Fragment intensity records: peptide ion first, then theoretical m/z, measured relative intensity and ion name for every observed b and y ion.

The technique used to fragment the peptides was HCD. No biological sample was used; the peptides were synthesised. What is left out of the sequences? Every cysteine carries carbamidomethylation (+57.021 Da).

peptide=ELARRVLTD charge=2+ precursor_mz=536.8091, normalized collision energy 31
134.045 7 y1
235.092 53 y2
243.134 8 b2
313.690 20 b5++
348.177 5 y3
363.224 9 b6++
380.227 2 y6++
415.746 8 y7++
419.767 19 b7++
470.290 85 b8++
472.288 100 y8++
603.346 8 y5
626.373 4 b5

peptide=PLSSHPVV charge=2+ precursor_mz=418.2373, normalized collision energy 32
118.086 11 y1
211.144 31 b2
217.155 16 y2
261.637 22 b5++
298.176 11 b3
310.164 15 b6++
314.207 71 y3
359.698 10 b7++
385.208 8 b4
451.266 14 y4
522.267 100 b5
538.298 7 y5
619.320 4 b6
625.330 43 y6
718.388 2 b7
738.414 43 y7

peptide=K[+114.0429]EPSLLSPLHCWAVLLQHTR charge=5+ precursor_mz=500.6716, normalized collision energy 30
175.119 13 y1
207.116 14 y3++
271.146 7 y4++
276.167 20 y2
327.688 19 y5++
372.188 37 b2
384.230 23 y6++
413.226 63 y3
433.764 7 y7++
469.283 15 y8++
474.247 11 y11+++
511.942 12 y12+++
541.284 100 y4
544.293 45 y13+++
556.273 36 b4
562.322 27 y9++
573.303 44 y14+++
642.338 20 y10++
654.368 86 y5
669.357 63 b5
710.054 7 y18+++
710.867 34 y11++
767.452 51 y6
782.441 9 b6
815.935 28 y13++
859.451 19 y14++
866.521 23 y7
915.993 9 y15++
937.558 11 y8
1283.668 6 y10

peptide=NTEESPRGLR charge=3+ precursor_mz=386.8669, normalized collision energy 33
175.119 21 y1
216.098 3 b2
299.693 38 y5++
343.209 53 y6++
345.224 14 y3
407.730 100 y7++
436.199 19 b8++
472.251 66 y8++
522.775 29 y9++

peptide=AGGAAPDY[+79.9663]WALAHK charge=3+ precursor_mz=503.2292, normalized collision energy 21
129.066 19 b2
147.113 1 y1
186.087 10 b3
257.124 13 b4
284.172 2 y2
328.162 10 b5
355.209 2 y3
468.293 3 y4
539.330 2 y5
590.763 100 y9++
626.282 71 y10++
661.800 17 y11++
690.311 81 y12++
718.822 91 y13++
1180.519 5 y9

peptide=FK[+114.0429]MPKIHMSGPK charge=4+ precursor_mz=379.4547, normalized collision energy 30
147.113 10 y1
244.166 15 y2
260.133 3 y5++
301.187 19 y3
328.663 16 y6++
332.188 2 y9+++
375.868 2 y10+++
385.205 11 y7++
388.219 48 y4
390.214 6 b2
405.544 9 b9+++
449.252 15 y8++
497.779 100 y9++
498.776 21 b7++
519.260 30 y5
521.254 5 b3
563.299 51 y10++
564.296 16 b8++
607.812 9 b9++
656.318 40 y6
769.403 31 y7
897.497 11 y8
994.550 17 y9
996.545 3 b7

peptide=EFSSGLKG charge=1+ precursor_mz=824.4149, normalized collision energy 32
204.134 100 y2
277.118 22 b2
317.218 18 y3
364.150 17 b3
374.240 35 y4
461.272 35 y5
508.204 31 b5
548.304 45 y6
621.288 19 b6
695.372 17 y7